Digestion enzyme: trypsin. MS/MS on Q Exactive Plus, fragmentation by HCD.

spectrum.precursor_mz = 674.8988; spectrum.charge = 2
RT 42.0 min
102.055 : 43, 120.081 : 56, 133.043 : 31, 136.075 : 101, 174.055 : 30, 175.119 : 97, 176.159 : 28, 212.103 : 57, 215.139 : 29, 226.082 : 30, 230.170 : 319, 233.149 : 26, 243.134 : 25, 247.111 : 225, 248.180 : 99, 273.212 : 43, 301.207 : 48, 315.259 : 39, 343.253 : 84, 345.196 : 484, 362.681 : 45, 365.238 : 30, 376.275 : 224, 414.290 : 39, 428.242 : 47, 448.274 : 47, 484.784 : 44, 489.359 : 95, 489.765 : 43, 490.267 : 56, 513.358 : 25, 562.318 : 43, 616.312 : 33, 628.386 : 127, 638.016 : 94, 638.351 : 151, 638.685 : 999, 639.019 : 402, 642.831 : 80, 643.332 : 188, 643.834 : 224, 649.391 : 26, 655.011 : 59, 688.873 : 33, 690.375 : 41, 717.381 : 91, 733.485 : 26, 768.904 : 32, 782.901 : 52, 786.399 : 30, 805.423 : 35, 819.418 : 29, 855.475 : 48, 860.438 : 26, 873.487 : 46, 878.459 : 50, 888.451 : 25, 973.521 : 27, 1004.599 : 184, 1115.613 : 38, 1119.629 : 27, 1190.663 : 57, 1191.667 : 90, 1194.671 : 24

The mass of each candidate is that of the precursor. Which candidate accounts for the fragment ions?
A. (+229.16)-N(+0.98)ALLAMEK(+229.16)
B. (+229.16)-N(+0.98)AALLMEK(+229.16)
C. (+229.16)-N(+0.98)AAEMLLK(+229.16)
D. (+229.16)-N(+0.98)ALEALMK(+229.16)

Answer: C ((+229.16)-N(+0.98)AAEMLLK(+229.16)). b and y ions matched in the spectrum: 4 for A, 4 for B, 8 for C and 4 for D.

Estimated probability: 0.95
Peak assignments: 376.275 (y_1+) | 489.359 (y_2+) | 733.485 (y_4+) | 1004.599 (y_7+) | 345.196 (b_1+) | 616.312 (b_4+) | 860.438 (b_6+) | 973.521 (b_7+) | 102.055 (imm. E) | 230.170 (whole tag)